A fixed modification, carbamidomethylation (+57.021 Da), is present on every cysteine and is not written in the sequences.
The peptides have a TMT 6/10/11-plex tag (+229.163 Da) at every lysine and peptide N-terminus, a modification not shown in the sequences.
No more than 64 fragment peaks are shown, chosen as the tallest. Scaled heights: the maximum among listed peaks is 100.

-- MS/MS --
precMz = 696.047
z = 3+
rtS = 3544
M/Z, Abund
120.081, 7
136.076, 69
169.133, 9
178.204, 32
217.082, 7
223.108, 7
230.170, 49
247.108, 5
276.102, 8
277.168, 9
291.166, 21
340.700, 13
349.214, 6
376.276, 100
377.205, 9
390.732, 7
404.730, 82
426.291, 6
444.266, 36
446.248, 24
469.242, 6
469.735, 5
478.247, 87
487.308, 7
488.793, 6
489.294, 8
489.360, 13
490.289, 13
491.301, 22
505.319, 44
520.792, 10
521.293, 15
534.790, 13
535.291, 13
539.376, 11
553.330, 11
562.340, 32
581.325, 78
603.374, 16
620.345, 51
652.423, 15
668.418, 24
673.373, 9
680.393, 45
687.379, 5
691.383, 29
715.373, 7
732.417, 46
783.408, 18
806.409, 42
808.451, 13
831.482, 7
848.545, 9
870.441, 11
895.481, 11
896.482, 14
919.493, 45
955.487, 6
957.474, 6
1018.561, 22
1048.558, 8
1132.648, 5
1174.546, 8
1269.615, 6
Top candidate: VDHVQM[+15.9949]IVLDEADK (secure, 99%)
Mods: oxidation on M6
Elemental formula: C85[13C]8H154N20[15N]2O29S
Theoretical neutral mass: 2085.1182 Da
Bonds covered: 12 of 13
Taxon: Mus musculus
Residues the ladder does not order: V1-D2
Assignments:
* 230.170 = tag ion
* 276.102 = QM[+15.9949] internal
* 291.166 = b3(2+)
* 340.700 = b4(2+)
* 376.276 = y1
* 404.730 = b5(2+)
* 444.266 = b2
* 469.242 = b6-H2O(2+)
* 469.735 = b6-NH3(2+)
* 478.247 = b6(2+)
* 491.301 = y2
* 534.790 = b7(2+)
* 535.291 = b7(2+) 13C
* 553.330 = a3
* 562.340 = y3
* 581.325 = b3
* 673.373 = y4-H2O
* 680.393 = b4
* 691.383 = y4
* 806.409 = y5
* 808.451 = b5
* 870.441 = y13-H2O(2+)
* 919.493 = y6
* 955.487 = b6
* 1018.561 = y7

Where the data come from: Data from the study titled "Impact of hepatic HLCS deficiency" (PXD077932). Sample origin: Mus musculus. Sample conditions: run type: fraction series; material: liver; genotype: Hlcs floxed; time: 24 h fasted; tmt mix: eGFP-injected control and iCre-injected Hlcs liver knockout; fraction: 14. Protein digestion was performed with trypsin. Run on Orbitrap Fusion Lumos, fragmented with HCD.